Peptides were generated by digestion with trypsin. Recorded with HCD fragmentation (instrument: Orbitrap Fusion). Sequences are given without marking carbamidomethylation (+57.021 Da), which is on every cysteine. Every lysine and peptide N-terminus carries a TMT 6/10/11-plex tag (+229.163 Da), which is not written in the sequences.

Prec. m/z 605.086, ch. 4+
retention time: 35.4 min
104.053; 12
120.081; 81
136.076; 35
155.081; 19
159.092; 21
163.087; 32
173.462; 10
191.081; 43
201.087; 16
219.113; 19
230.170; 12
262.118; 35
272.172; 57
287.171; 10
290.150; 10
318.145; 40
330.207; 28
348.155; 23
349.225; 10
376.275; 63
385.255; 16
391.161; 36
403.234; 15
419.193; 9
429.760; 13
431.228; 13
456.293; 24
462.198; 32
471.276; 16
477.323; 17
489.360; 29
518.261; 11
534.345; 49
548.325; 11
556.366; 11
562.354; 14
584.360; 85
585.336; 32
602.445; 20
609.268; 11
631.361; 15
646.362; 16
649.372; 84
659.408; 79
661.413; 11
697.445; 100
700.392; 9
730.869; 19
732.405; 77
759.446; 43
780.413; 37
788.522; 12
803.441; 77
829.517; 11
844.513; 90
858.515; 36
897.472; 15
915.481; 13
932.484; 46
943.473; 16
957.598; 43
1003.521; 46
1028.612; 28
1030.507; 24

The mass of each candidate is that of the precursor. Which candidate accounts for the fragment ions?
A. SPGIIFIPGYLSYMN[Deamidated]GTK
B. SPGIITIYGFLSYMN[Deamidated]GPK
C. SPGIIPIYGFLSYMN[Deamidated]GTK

A.

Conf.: confident, 99%
Fragment assignments: 376.275 -> y1; 477.323 -> y2; 534.345 -> y3; 649.372 -> y4; 780.413 -> y5; 943.473 -> y6; 1030.507 -> y7; 730.869 -> y11^2+; 471.276 -> b3; 584.360 -> b4; 697.445 -> b5; 844.513 -> b6; 957.598 -> b7; 631.361 -> y4-H2O; 556.366 -> a4; 318.145 -> int(PGY); 431.228 -> int(IPGY); 518.261 -> int(PGYLS); 104.053 -> imm. M; 120.081 -> imm. F; 136.076 -> imm. Y; 230.170 -> whole tag